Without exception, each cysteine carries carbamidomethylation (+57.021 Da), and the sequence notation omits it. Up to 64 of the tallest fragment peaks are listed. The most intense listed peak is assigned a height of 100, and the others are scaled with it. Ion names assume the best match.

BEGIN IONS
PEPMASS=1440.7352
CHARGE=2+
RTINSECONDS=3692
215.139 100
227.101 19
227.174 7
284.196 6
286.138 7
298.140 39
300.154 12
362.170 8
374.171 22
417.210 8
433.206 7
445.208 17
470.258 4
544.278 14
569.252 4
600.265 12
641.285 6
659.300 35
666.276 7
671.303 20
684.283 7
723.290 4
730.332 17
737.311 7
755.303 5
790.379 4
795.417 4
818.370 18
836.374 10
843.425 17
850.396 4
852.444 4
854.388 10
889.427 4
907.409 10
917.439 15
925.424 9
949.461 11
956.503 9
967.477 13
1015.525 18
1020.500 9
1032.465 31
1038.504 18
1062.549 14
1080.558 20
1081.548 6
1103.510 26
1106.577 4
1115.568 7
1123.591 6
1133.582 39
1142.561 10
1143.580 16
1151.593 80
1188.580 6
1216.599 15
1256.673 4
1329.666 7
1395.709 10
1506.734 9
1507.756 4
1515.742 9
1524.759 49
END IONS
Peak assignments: 215.139 = y2 +PV, 227.174 = b2 +LI, 284.196 = b3 +G, 852.444 = b9, 967.477 = b10 +D, 1080.558 = b11 +L, 1151.593 = b12 +A, 1395.709 = b14 +PF, 1524.759 = b15 +E, 795.417 = y8-H2O, 949.461 = b10-H2O, 1062.549 = b11-H2O, 1133.582 = b12-H2O, 1506.734 = b15-H2O, 1123.591 = a12, 286.138 = internal VDA, 298.140 = internal PEA, 300.154 = internal LGE, 362.170 = internal FVD, 374.171 = internal PFE, 433.206 = internal AFVD, 445.208 = internal APFE, 544.278 = internal PEAFV, 600.265 = internal PFEPE, 659.300 = internal PEAFVD, 671.303 = internal PFEPEA
First choice: LIGLGEGPDDLAPFEPEAFVDALLGEPV
Estimated probability: 0.90
Alternative assignments: none
Mods: none
Chemical formula: C133H202N28O43
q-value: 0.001
Residues whose order the peaks leave open: L4-D9, P13-F14, P16-E26, P27-V28

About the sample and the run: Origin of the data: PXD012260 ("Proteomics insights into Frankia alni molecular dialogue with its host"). The sample was sourced from Frankia alni ACN14a. Proteolytic enzyme: trypsin. Data acquired on Q Exactive.